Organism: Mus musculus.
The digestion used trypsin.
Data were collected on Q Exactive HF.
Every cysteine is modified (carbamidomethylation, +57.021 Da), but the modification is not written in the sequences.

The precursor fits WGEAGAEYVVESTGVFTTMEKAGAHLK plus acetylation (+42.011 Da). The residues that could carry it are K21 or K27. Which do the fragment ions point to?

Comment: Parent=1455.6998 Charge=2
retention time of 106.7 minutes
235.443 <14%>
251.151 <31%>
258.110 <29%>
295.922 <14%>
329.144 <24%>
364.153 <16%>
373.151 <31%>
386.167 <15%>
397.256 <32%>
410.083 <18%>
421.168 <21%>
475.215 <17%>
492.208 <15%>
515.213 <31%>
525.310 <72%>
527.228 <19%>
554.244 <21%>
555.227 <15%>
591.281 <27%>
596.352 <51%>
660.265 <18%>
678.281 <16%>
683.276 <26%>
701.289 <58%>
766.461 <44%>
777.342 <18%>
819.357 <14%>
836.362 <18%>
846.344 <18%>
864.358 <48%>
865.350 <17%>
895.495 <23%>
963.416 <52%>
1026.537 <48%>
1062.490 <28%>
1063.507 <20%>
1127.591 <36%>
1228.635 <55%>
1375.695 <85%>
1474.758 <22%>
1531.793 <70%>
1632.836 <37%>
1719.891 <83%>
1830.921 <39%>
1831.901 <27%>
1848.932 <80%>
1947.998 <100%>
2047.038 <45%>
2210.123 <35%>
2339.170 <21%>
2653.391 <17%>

WGEAGAEYVVESTGVFTTMEK(ac)AGAHLK, with K21 as the site. Ion(s) y3 at 397.256, y5 at 525.310 and y6 at 596.352: match for K21, no match for K27.

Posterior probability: 95%
Labelled peaks: 1947.998 = y18; 1375.695 = y12; 1719.891 = y16; 1848.932 = y17; 525.310 = y5; 1531.793 = y14; 701.289 = b7; 1228.635 = y11; 963.416 = b9; 596.352 = y6; 864.358 = b8; 1026.537 = y9; 2047.038 = y19; 766.461 = y7; 1830.921 = y17-H2O; 1632.836 = y15; 1127.591 = y10; 2210.123 = y20; 397.256 = y3; 251.151 = internal-HL; 373.151 = b3; 258.110 = internal-GEA; 1062.490 = b10; 1831.901 = y17-NH3; 683.276 = b7-H2O; 329.144 = internal-EAGA; 895.495 = y8; 1474.758 = y13; 421.168 = internal-GAEY; 554.244 = b6-H2O; 2339.170 = y21; 836.362 = a8; 846.344 = b8-H2O; 364.153 = internal-AEY